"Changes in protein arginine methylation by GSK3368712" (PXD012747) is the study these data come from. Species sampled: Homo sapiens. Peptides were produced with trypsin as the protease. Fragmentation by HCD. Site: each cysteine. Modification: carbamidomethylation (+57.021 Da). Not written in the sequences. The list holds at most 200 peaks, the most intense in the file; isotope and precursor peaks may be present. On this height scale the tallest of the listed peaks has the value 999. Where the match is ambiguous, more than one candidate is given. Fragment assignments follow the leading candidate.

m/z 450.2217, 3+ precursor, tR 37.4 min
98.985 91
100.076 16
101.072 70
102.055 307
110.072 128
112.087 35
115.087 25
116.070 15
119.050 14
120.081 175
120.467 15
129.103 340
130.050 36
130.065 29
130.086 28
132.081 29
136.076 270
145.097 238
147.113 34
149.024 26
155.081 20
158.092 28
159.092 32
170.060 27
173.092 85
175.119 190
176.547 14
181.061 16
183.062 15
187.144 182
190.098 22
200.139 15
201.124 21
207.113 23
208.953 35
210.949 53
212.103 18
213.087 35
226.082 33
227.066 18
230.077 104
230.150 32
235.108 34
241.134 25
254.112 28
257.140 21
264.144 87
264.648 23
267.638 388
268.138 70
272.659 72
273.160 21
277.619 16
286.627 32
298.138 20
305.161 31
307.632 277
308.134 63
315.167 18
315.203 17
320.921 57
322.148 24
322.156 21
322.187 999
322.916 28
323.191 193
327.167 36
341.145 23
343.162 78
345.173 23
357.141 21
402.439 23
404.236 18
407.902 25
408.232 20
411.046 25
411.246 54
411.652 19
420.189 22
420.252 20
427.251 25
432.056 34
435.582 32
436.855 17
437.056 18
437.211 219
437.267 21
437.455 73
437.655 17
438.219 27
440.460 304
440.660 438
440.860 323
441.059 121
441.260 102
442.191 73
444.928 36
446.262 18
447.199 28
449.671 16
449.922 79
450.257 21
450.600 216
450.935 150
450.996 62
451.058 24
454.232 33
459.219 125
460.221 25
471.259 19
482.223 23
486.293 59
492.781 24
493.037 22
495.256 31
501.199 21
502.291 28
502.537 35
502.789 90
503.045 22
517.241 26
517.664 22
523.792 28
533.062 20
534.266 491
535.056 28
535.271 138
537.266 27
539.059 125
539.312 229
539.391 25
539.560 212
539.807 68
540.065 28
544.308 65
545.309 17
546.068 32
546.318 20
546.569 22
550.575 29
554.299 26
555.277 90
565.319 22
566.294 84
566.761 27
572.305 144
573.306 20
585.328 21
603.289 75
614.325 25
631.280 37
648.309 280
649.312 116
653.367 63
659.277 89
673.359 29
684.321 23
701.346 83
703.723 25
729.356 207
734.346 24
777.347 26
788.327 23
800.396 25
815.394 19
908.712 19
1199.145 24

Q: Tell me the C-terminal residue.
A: R (arginine).

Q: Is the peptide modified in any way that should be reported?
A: No modification to report.

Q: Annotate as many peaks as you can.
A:
* 175.119 = y1 +R
* 322.187 = y2 +F
* 437.211 = y3 +D
* 534.266 = y4 +P
* 267.638 = y4 2+
* 648.309 = y5 +N
* 777.347 = y6 +E
* 230.150 = b2 +TK
* 345.173 = b3 +D
* 173.092 = b3 2+
* 459.219 = b4 +N
* 572.305 = b5 +L
* 701.346 = b6 +E
* 815.394 = b7 +N
* 158.092 = y1-NH3
* 305.161 = y2-NH3
* 420.189 = y3-NH3
* 517.241 = y4-NH3
* 631.280 = y5-NH3
* 327.167 = b3-H2O
* 442.191 = b4-NH3
* 554.299 = b5-H2O
* 555.277 = b5-NH3
* 684.321 = b6-NH3
* 544.308 = a5
* 341.145 = int. ENP
* 343.162 = int. DNL
* 454.232 = int. LENP
* 471.259 = int. KDNL
* 102.055 = imm(E)
* 112.087 = imm(R-NH3)
* 120.081 = imm(F)
* 268.138 = y4 2+ 13C
* 323.191 = y2 13C
* 460.221 = b4 13C
* 535.271 = y4 13C
* 545.309 = a5 13C
* 573.306 = b5 13C
* 649.312 = y5 13C

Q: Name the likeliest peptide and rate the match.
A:
#1 TKDNLENPDFR: 99%

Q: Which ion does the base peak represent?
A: The peak at m/z 322.187 comes from y2, that is, the last 2 residues (FR), charge 1+.